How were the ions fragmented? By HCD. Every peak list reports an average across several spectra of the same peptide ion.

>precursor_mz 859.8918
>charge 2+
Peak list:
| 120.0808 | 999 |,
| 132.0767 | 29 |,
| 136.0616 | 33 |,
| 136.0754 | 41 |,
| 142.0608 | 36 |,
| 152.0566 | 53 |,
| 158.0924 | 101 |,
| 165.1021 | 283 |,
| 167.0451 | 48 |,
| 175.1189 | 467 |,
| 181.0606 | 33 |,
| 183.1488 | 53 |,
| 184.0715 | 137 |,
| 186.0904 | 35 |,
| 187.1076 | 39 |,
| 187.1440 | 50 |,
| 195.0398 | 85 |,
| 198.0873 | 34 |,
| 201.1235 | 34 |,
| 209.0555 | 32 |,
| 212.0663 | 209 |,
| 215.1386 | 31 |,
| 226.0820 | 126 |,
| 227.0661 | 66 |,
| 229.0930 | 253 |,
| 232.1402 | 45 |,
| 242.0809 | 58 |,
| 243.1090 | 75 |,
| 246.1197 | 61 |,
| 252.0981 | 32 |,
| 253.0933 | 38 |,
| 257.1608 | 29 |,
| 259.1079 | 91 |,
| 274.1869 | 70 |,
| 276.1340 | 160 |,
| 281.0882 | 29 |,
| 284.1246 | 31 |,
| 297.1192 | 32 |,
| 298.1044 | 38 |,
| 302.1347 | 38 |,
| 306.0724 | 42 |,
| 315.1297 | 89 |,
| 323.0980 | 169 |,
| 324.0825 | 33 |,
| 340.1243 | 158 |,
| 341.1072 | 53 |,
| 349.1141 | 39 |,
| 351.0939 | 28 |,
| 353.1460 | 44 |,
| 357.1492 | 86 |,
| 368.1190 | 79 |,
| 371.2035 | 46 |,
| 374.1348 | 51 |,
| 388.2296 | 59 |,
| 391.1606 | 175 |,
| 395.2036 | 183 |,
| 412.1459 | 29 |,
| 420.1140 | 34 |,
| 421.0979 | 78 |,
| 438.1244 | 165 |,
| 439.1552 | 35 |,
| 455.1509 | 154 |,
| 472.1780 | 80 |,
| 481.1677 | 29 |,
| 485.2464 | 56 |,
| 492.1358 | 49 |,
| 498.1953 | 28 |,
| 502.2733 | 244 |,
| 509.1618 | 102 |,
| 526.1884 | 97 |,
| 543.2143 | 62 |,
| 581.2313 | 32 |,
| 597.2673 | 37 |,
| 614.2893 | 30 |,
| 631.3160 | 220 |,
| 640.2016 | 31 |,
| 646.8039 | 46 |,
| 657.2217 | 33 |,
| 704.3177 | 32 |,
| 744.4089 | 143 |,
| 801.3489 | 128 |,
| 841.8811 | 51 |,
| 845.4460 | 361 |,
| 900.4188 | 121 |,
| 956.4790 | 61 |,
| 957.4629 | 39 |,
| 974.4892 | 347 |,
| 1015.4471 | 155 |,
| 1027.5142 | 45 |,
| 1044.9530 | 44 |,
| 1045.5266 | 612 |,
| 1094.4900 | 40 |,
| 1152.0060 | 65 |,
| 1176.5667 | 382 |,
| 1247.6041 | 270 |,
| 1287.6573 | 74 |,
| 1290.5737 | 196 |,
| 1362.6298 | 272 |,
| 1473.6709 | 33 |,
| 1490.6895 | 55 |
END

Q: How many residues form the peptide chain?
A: Its length is 15 residues.

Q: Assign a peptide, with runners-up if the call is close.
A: NNQDAMAETIENNVR
Confidence: high

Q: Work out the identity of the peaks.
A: 175.12: y1, 274.19: y2, 388.23: y3, 502.27: y4, 631.32: y5, 845.45: y7, 974.49: y8, 1045.53: y9, 1176.57: y10, 1247.60: y11, 1362.63: y12, 1490.69: y13, 229.09: b2, 357.15: b3, 472.18: b4, 543.21: b5, 158.09: y1-NH3, 257.16: y2-NH3, 371.20: y3-NH3, 485.25: y4-NH3, 614.29: y5-NH3, 956.48: y8-H2O, 957.46: y8-NH3, 1027.51: y9-H2O, 1473.67: y13-NH3, 212.07: b2-NH3, 340.12: b3-NH3, 455.15: b4-NH3, 526.19: b5-NH3, 187.14: internal TI-CO, 215.14: internal TI, 243.11: internal NQ, 284.12: internal AET-H2O, 302.13: internal AET, 315.13: internal QDA

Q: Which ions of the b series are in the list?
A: b2, b3, b4 and b5.

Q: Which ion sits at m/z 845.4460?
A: The ion y7 gives the peak at m/z 845.4460; it corresponds to the last 7 residues (TIENNVR), charge 1+.